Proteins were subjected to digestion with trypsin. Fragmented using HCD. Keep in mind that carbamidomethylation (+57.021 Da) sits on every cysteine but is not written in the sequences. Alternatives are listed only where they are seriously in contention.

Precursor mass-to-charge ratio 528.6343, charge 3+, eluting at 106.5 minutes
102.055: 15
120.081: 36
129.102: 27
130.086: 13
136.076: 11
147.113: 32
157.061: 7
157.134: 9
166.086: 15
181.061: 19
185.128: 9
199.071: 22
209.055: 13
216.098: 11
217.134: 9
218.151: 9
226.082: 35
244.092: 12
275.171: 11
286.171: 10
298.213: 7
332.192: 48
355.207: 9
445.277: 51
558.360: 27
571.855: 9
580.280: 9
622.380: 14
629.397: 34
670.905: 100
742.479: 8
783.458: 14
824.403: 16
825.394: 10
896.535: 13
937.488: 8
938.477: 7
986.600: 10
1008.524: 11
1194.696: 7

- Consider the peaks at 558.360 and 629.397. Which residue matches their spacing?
  Measured gap 71.037 versus residue mass 71.037: a match to alanine (A).

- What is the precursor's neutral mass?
  Neutral mass: 1582.881 Da; formula: (m/z − 1.00728) × 3.

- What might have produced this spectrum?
  ENPTRPFLAILGGAK
Match confidence: confident, 99%
Alternatives: none found

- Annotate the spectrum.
  102.06 = a1, 120.08 = Imm-F, 129.10 = y1-H2O, 130.09 = y1-NH3, 147.11 = y1, 157.13 = internal LA-CO, 185.13 = internal LA, 216.10 = a2, 218.15 = y2, 226.08 = b2-H2O, 244.09 = b2, 275.17 = y3, 298.21 = internal LAI, 332.19 = y4, 355.21 = internal PTR, 445.28 = y5, 558.36 = y6, 571.86 = y11²⁺, 580.28 = b5-H2O, 622.38 = y12²⁺, 629.40 = y7, 670.91 = y13²⁺, 742.48 = y8, 824.40 = b7-H2O, 825.39 = b7-NH3, 937.49 = b8-H2O, 938.48 = b8-NH3, 986.60 = y10, 1008.52 = b9-H2O

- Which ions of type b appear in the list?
  b2.